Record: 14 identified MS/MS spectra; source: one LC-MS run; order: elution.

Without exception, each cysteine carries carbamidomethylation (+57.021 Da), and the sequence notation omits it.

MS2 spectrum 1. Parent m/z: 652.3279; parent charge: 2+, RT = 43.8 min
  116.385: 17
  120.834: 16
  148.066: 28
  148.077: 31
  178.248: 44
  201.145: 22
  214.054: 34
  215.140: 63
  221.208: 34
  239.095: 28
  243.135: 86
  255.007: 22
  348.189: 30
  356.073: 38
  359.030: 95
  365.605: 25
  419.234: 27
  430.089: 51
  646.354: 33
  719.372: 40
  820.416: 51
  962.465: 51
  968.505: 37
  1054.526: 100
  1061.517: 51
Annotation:
348.189,y3+ +NSK
646.354,y7+
962.465,y10+ +SND
1061.517,y11+ +V
243.135,b2+ +IE
215.140,a2+
ID: IEVSNDAGVANSK (prob. 90%)
PTMs: none | Chemical formula: C53H90N16O22 | Calculated mass: 1302.6416 Da | Matched intensity: 30% | Backbone bonds with an ion: 4 of 12 | Neutral mass: 1302.641 Da

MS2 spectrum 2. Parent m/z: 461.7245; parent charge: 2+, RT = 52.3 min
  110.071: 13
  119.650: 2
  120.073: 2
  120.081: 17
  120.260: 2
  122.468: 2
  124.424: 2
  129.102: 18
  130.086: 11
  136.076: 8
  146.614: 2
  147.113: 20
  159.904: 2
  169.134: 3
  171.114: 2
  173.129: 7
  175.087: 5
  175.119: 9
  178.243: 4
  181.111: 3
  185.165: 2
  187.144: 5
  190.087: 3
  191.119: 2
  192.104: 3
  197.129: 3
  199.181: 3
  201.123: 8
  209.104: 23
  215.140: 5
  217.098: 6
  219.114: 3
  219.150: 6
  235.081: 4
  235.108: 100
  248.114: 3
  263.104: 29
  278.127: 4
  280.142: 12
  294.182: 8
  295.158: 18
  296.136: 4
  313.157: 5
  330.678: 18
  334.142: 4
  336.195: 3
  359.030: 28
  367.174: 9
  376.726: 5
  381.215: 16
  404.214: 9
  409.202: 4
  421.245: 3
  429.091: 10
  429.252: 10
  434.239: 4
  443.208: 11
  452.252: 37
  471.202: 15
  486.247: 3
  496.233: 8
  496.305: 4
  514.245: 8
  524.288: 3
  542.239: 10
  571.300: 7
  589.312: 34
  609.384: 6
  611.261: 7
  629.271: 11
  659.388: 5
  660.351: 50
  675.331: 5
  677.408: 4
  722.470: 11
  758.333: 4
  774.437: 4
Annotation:
147.113,y1+ +K
294.182,y2+ +F
381.215,y3+ +S
452.252,y4+ +A
589.312,y5+ +H
295.158,y5++
660.351,y6+ +A
330.678,y6++
404.214,y7++ +F
263.104,b2+ +DF
334.142,b3+ +A
471.202,b4+ +H
542.239,b5+ +A
629.271,b6+ +S
129.102,y1-H2O+
130.086,y1-NH3+
434.239,y4-H2O+
571.300,y5-H2O+
611.261,b6-H2O+
758.333,b7-H2O+
235.108,a2+
443.208,a4+
514.245,a5+
181.111,internal AH-CO
191.119,internal FA-CO
209.104,internal AH
219.114,internal FA
278.127,internal HAS-H2O
280.142,internal AHA
296.136,internal HAS
367.174,internal AHAS
110.071,imm. H
120.081,imm. F
ID: DFAHASFK (prob. 99%)
PTMs: none | Chemical formula: C43H59N11O12 | Calculated mass: 921.4345 Da | Matched intensity: 71% | Backbone bonds with an ion: 7 of 7 | Neutral mass: 921.434 Da

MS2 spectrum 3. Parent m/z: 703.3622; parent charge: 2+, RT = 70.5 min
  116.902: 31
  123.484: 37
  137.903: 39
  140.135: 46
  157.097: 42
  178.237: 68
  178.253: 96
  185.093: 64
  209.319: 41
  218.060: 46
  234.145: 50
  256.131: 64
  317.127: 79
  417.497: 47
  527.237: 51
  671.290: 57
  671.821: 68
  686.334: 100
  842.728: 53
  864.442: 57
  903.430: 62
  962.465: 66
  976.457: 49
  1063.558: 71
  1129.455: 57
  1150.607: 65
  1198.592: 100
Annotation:
234.145,y2+ +SK
1063.558,y10+
1150.607,y11+ +S
185.093,b2+ +SP
256.131,b3+ +A
157.097,a2+
ID: SPASSLNSSVLESK (prob. 90%)
PTMs: none | Chemical formula: C58H100N16O24 | Calculated mass: 1404.7096 Da | Matched intensity: 22% | Backbone bonds with an ion: 4 of 13 | Neutral mass: 1404.710 Da

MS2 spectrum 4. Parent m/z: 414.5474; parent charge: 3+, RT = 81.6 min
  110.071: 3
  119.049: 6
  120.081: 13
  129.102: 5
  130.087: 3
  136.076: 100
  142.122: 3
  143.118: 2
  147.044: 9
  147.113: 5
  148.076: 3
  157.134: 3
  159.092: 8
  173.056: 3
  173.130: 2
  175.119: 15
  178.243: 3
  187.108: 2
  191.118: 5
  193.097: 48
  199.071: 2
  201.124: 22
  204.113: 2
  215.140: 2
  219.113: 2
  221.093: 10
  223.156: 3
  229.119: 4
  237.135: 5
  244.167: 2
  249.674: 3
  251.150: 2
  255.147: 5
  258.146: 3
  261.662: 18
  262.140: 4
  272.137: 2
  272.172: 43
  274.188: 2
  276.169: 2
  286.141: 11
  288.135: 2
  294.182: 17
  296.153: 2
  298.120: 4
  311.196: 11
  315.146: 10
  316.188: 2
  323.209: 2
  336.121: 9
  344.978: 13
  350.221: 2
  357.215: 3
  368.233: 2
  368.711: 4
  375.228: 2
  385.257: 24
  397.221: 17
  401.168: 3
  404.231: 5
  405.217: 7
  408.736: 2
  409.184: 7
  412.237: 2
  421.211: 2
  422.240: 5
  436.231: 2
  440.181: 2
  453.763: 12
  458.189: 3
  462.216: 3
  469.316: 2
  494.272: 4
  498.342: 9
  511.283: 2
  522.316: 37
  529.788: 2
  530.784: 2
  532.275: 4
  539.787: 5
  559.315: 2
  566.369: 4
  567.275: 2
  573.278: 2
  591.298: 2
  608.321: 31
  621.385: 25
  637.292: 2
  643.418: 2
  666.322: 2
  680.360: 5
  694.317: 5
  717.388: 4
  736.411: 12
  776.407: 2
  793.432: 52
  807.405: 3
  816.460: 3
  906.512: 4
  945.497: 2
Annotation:
175.119,y1+ +R
272.172,y2+ +P
385.257,y3+ +I
522.316,y4+ +H
261.662,y4++
621.385,y5+ +V
311.196,y5++
736.411,y6+ +D
368.711,y6++
793.432,y7+ +G
397.221,y7++
906.512,y8+ +I
453.763,y8++
539.787,y10++ +GD
221.093,b2+ +YG
336.121,b3+ +D
255.147,y2-NH3+
368.233,y3-NH3+
776.407,y7-NH3+
530.784,y10-H2O++
193.097,a2+
173.056,internal GD
201.124,internal DI-CO
223.156,internal HI-CO
229.119,internal DI
237.135,internal VH
251.150,internal HI
286.141,internal GDI
350.221,internal VHI
401.168,internal DIGD
409.184,internal GDVH
110.071,imm. H
136.076,imm. Y
ID: YGDIGDVHIPR (prob. 99%)
PTMs: none | Chemical formula: C55H84N16O17 | Calculated mass: 1240.6200 Da | Matched intensity: 65% | Backbone bonds with an ion: 10 of 10 | Neutral mass: 1240.620 Da

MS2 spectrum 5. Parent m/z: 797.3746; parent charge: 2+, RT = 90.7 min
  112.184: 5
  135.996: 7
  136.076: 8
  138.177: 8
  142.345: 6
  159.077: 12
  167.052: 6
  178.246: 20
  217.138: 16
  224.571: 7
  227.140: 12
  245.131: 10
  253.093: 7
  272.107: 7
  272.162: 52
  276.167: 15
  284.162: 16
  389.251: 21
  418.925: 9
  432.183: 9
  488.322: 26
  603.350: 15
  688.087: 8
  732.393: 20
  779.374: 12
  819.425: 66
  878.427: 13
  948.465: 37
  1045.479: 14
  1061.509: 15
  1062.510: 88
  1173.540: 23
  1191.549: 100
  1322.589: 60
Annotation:
276.167,y2+ +TR
389.251,y3+ +L
488.322,y4+ +V
603.350,y5+ +D
732.393,y6+ +E
819.425,y7+ +S
948.465,y8+ +E
1062.510,y9+ +N
1191.549,y10+ +E
1322.589,y11+ +M
159.077,b2+ +SA
272.162,b3+ +L
1045.479,y9-NH3+
1173.540,y10-H2O+
217.138,internal LM-CO
245.131,internal LM
ID: SALMENESEDVLTR (prob. 99%)
PTMs: none | Chemical formula: C64H108N18O27S | Calculated mass: 1592.7352 Da | Matched intensity: 77% | Backbone bonds with an ion: 11 of 13 | Neutral mass: 1592.735 Da

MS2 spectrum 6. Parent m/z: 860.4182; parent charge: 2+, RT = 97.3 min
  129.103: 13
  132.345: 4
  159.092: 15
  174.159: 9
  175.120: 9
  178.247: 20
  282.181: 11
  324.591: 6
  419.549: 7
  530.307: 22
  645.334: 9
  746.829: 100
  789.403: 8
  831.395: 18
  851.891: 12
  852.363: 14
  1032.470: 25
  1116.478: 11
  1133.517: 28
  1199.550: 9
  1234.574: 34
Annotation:
175.120,y1+ +R
530.307,y5+
645.334,y6+ +D
831.395,y8+ +AD
1032.470,y10+ +NS
1133.517,y11+ +T
1234.574,y12+ +T
282.181,b3-H2O+
159.092,imm. W
ID: ISVWTTNSADDGANLR (prob. 90%)
PTMs: none | Chemical formula: C72H114N22O27 | Calculated mass: 1718.8224 Da | Matched intensity: 44% | Backbone bonds with an ion: 7 of 15 | Neutral mass: 1718.822 Da

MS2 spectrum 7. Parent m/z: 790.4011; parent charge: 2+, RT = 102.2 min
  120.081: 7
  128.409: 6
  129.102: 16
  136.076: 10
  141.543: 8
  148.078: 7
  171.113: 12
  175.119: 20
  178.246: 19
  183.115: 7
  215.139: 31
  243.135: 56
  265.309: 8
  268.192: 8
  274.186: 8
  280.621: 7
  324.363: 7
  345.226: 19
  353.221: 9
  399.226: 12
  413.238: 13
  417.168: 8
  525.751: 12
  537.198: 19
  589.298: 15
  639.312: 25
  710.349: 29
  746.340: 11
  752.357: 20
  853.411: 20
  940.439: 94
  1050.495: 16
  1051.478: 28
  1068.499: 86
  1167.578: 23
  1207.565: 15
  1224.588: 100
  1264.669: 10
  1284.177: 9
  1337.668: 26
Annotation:
175.119,y1+ +R
345.226,y3+ +VA
589.298,y5+ +ED
752.357,y6+ +Y
853.411,y7+ +T
940.439,y8+ +S
1068.499,y9+ +Q
1167.578,y10+ +V
1224.588,y11+ +G
1337.668,y12+ +I
243.135,b2+ +LE
413.238,b4+ +IG
1050.495,y9-H2O+
1051.478,y9-NH3+
525.751,y9-H2O++
1207.565,y11-NH3+
215.139,a2+
171.113,internal IG
399.226,internal EIGV
136.076,imm. Y
ID: LEIGVQSTYEDVAR (prob. 99%)
PTMs: none | Chemical formula: C68H110N18O25 | Calculated mass: 1578.7890 Da | Matched intensity: 73% | Backbone bonds with an ion: 10 of 13 | Neutral mass: 1578.788 Da

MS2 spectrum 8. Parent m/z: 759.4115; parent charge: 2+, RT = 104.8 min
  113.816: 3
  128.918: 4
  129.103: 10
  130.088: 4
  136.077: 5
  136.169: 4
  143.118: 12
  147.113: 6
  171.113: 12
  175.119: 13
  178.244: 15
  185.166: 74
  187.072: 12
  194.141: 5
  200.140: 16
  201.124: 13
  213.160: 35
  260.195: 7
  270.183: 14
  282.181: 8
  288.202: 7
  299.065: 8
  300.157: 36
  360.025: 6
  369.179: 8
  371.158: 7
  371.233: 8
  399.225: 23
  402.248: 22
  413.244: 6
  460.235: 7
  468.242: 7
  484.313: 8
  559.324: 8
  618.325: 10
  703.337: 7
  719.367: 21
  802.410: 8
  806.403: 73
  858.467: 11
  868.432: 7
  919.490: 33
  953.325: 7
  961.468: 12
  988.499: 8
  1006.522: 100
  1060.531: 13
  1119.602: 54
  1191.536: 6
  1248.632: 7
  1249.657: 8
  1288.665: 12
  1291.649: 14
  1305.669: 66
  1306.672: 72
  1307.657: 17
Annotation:
175.119,y1+ +R
288.202,y2+ +I
402.248,y3+ +N
618.325,y5+ +TD
719.367,y6+ +T
806.403,y7+ +S
919.490,y8+ +L
1006.522,y9+ +S
1119.602,y10+ +L
1248.632,y11+ +E
1305.669,y12+ +G
213.160,b2+ +VI
270.183,b3+ +G
399.225,b4+ +E
988.499,y9-H2O+
185.166,a2+
371.233,a4+
143.118,internal IG-CO
171.113,internal IG
187.072,internal GE
201.124,internal LS
300.157,internal IGE
413.244,internal IGEL
1306.672,y12+ iso1
ID: VIGELSLSTTDNIR (prob. 99%)
PTMs: none | Chemical formula: C64H112N18O24 | Calculated mass: 1516.8097 Da | Matched intensity: 73% | Backbone bonds with an ion: 11 of 13 | Neutral mass: 1516.808 Da

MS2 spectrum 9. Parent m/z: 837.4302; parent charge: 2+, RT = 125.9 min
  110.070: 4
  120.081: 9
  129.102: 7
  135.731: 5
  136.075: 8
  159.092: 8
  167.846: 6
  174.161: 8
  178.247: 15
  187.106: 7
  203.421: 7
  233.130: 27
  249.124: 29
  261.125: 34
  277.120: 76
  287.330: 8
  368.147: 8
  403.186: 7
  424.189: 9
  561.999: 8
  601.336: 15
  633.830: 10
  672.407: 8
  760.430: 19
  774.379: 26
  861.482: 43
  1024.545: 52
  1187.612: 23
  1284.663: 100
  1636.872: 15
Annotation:
760.430,y7+
861.482,y8+ +T
1024.545,y9+ +Y
1187.612,y10+ +Y
1284.663,y11+ +P
277.120,b2+ +FE
633.830,y11-H2O++
249.124,a2+
233.130,internal PY-CO
261.125,internal PY
424.189,internal PYY
120.081,imm. F
136.075,imm. Y
ID: FEIPYYTTSGLQVR (prob. 90%)
PTMs: none | Chemical formula: C78H116N18O23 | Calculated mass: 1672.8461 Da | Matched intensity: 73% | Backbone bonds with an ion: 6 of 13 | Neutral mass: 1672.846 Da

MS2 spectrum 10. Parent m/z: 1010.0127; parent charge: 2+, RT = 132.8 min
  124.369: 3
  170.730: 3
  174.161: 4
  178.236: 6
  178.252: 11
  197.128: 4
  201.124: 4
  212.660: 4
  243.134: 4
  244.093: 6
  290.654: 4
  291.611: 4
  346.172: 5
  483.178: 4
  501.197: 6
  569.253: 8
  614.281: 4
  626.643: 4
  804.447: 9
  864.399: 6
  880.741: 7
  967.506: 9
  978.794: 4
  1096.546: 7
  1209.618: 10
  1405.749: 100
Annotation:
804.447,y6+
967.506,y7+ +Y
1096.546,y8+ +E
1209.618,y9+ +L
1405.749,y11+ +PV
501.197,b5+
614.281,b6+ +I
197.128,internal PV
243.134,internal EI
244.093,internal EN
ID: GAENEIPVLEYPLQQYR (prob. 90%)
PTMs: none | Chemical formula: C91H139N23O29 | Calculated mass: 2018.0109 Da | Matched intensity: 66% | Backbone bonds with an ion: 6 of 16 | Neutral mass: 2018.011 Da

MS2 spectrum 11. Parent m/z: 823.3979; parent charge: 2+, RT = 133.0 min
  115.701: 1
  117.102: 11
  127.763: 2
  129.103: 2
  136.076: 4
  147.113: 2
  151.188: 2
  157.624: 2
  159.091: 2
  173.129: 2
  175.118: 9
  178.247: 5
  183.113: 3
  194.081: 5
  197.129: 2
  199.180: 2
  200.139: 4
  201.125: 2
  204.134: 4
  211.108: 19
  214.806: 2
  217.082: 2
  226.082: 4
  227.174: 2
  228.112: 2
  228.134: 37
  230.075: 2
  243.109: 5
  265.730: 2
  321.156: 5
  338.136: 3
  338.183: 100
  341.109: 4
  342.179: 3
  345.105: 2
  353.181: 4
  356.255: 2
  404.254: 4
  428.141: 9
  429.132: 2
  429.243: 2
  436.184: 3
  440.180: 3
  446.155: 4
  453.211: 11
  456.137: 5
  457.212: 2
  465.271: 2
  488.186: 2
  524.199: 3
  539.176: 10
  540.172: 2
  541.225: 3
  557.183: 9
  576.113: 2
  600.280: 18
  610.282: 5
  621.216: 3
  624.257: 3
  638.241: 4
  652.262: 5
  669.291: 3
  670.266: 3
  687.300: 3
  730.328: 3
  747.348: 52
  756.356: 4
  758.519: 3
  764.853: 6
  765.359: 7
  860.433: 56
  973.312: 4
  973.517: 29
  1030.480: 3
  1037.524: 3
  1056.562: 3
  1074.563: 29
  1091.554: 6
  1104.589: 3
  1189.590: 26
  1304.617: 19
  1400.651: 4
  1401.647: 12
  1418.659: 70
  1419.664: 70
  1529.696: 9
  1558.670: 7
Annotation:
175.118,y1+ +R
338.183,y2+ +Y
453.211,y3+ +D
600.280,y4+ +F
747.348,y5+ +F
860.433,y6+ +I
973.517,y7+ +I
1074.563,y8+ +T
1189.590,y9+ +D
1304.617,y10+ +D
1418.659,y11+ +N
228.134,b2+ +VQ
342.179,b3+ +N
321.156,y2-NH3+
436.184,y3-NH3+
730.328,y5-NH3+
1056.562,y8-H2O+
1400.651,y11-H2O+
1401.647,y11-NH3+
1529.696,y12-NH3+
764.853,y12-H2O++
211.108,b2-NH3+
440.180,b4-NH3+
200.139,a2+
199.180,internal II-CO
217.082,internal DT
227.174,internal II
243.109,internal QN
345.105,internal NDD
446.155,internal NDDT
136.076,imm. Y
765.359,y12-H2O++ iso1
1419.664,y11+ iso1
ID: VQNDDTIIFFDYR (prob. 99%)
PTMs: none | Chemical formula: C75H108N18O24 | Calculated mass: 1644.7784 Da | Matched intensity: 77% | Backbone bonds with an ion: 11 of 12 | Neutral mass: 1644.781 Da

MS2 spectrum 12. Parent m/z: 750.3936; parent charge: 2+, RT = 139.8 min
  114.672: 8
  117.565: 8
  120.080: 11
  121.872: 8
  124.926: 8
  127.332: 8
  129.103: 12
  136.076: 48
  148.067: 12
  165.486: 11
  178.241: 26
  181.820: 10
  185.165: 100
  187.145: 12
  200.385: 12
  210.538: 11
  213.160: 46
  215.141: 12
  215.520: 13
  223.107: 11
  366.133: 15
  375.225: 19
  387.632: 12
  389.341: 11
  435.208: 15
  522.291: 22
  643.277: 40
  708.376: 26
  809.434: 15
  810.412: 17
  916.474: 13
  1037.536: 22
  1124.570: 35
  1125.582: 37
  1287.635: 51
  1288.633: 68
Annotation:
375.225,y3+ +VEK
522.291,y4+ +F
708.376,y5+ +W
809.434,y6+ +T
1037.536,y8+ +DL
1124.570,y9+ +S
1287.635,y10+ +Y
213.160,b2+ +IV
1125.582,b9+
129.103,y1-H2O+
185.165,a2+
187.145,internal LT-CO
215.141,internal LT
366.133,internal YSD
435.208,internal TWF
120.080,imm. F
136.076,imm. Y
1288.633,y10+ iso1
ID: IVYSDLTWFVEK (prob. 99%)
PTMs: none | Chemical formula: C73H106N14O20 | Calculated mass: 1498.7708 Da | Matched intensity: 70% | Backbone bonds with an ion: 7 of 11 | Neutral mass: 1498.773 Da

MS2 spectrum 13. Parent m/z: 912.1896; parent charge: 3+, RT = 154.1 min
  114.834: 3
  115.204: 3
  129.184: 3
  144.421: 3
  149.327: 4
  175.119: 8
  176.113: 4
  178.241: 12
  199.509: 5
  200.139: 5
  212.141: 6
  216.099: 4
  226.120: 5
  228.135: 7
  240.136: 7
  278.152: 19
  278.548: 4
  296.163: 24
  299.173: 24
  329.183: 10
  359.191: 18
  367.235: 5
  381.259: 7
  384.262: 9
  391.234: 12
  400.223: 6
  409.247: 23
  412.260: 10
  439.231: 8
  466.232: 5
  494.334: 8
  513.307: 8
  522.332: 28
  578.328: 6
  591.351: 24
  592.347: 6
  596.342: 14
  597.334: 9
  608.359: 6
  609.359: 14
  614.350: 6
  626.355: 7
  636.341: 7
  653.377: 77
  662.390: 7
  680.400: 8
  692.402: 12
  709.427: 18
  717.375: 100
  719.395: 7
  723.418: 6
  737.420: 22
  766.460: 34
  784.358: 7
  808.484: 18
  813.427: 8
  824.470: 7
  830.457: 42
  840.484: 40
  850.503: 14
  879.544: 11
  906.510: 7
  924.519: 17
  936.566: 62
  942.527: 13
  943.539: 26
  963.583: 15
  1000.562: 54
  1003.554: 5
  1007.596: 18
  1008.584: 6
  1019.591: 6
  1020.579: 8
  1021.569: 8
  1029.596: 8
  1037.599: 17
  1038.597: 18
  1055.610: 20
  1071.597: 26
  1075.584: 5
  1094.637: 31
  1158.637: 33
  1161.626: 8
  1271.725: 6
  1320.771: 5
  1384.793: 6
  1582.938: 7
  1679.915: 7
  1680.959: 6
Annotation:
175.119,y1+ +R
717.375,y6+
359.191,y6++
830.457,y7+ +L
943.539,y8+ +I
1000.562,y9+ +G
1071.597,y10+ +A
1158.637,y11+ +S
1271.725,y12+ +L
1384.793,y13+ +L
840.484,y16++ +PPT
299.173,b3+ +LAN
412.260,b4+ +I
513.307,b5+ +T
614.350,b6+ +T
942.527,b9+ +INT
1055.610,b10+ +L
653.377,y6-CH4SO+
766.460,y7-CH4SO+
813.427,y7-NH3+
879.544,y8-CH4SO+
936.566,y9-CH4SO+
1007.596,y10-CH4SO+
1094.637,y11-CH4SO+
808.484,y16-CH4SO++
596.342,b6-H2O+
597.334,b6-NH3+
709.427,b7-H2O+
924.519,b9-H2O+
1037.599,b10-H2O+
1038.597,b10-NH3+
384.262,a4+
906.510,prec-NH3+++
200.139,internal NI-CO
216.099,internal NT
226.120,internal PQ
228.135,internal NI
278.152,internal PPT-H2O
296.163,internal PPT
329.183,internal NIT
400.223,internal ANIT
409.247,internal TLPP
522.332,internal PPTLL
609.359,internal PPTLLS
ID: LANITTINTLPPTLLSAGILPQM[Oxidation]VAR (prob. 99%)
PTMs: oxidation on M23 | Chemical formula: C122H212N32O36S | Calculated mass: 2733.5463 Da | Matched intensity: 74% | Backbone bonds with an ion: 15 of 25 | Neutral mass: 2733.547 Da

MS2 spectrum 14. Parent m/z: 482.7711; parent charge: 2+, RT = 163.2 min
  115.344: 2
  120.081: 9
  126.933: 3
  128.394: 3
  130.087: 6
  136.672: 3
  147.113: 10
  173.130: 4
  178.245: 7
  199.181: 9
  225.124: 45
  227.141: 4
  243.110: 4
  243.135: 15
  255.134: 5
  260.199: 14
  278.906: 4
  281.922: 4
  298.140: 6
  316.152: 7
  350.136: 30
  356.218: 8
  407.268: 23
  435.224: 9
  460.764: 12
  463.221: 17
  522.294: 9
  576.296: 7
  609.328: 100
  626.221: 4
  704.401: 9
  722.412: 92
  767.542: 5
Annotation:
147.113,y1+ +K
260.199,y2+ +L
407.268,y3+ +F
522.294,y4+ +D
609.328,y5+ +S
722.412,y6+ +L
243.135,b2+ +[Acetyl]-SI
356.218,b3+ +L
130.087,y1-NH3+
704.401,y6-H2O+
225.124,b2-H2O+
298.140,internal LSD-H2O
316.152,internal LSD
350.136,internal SDF
463.221,internal LSDF
120.081,imm. F
ID: [Acetyl]-SILSDFLK (prob. 99%)
PTMs: acetylation on the N-terminus | Chemical formula: C45H73N9O14 | Calculated mass: 963.5277 Da | Matched intensity: 82% | Backbone bonds with an ion: 6 of 7 | Neutral mass: 963.528 Da

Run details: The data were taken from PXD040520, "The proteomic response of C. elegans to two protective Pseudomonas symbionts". Material from Caenorhabditis elegans was analysed. Sample conditions: material: whole body; genotype: wild type; treatment: Escherichia coli OP50 (control); time: 12 h post L4 (young adult); medium: peptone-free medium plates. Proteolysis was carried out with trypsin. These are HCD spectra acquired on Orbitrap Fusion Lumos.